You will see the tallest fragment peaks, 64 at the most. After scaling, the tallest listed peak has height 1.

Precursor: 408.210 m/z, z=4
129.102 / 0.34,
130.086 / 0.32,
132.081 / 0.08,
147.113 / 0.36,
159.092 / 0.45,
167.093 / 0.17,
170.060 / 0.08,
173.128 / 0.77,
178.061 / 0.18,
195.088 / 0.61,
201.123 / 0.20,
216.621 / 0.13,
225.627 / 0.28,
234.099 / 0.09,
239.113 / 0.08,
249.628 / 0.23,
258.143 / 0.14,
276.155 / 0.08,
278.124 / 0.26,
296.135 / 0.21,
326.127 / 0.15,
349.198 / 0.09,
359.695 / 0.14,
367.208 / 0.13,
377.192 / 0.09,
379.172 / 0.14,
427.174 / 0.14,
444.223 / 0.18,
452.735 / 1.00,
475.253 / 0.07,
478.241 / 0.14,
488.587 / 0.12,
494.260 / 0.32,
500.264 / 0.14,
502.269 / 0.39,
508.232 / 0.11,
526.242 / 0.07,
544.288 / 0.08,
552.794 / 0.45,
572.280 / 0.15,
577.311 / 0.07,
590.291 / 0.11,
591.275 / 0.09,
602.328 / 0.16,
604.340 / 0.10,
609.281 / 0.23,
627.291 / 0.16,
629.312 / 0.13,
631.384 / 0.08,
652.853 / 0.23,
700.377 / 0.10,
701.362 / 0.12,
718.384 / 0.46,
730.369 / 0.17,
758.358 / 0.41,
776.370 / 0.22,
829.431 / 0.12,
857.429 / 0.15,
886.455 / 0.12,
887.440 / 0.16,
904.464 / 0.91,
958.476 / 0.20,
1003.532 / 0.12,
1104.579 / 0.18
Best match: MGHTVTVWNRTAEK - 99%
Theoretical neutral mass: 1628.8093 Da; Backbone bonds with an ion: 10 of 13; Source protein: Cytokine-like nuclear factor N-PAC (GLYR1, Q49A26); Neutral mass: 1628.811 Da; Stretches of unproven order: G2-H3, R10-A12
Fragment assignments:
y1-H2O 129.102
y1-NH3 130.086
y1 147.113
imm(W) 159.092
GH-CO internal 167.093
TV-CO internal 173.128
GH internal 195.088
TV internal 201.123
HT internal 239.113
y2-H2O 258.143
y2 276.155
GHT-H2O internal 278.124
GHT internal 296.135
b3 326.127
y6^2 359.695
b4 427.174
y7-NH3^2 444.223
y7^2 452.735
y13^3 500.264
y8^2 502.269
b5-H2O 508.232
b5 526.242
y9^2 552.794
y10^2 602.328
y5 604.340
b6-H2O 609.281
b6 627.291
y11^2 652.853
y6-H2O 700.377
y6-NH3 701.362
y6 718.384
y7-H2O 886.455
y7-NH3 887.440
y7 904.464
y8 1003.532
y9 1104.579

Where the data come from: The sample analysed here came from Homo sapiens. Sample conditions: strain: U2OS; treatment: hydroxyurea; time: 24 h; extract: His10-SUMO-2 conjugate purification (denaturing). The sample was digested using trypsin. Fragmented by HCD.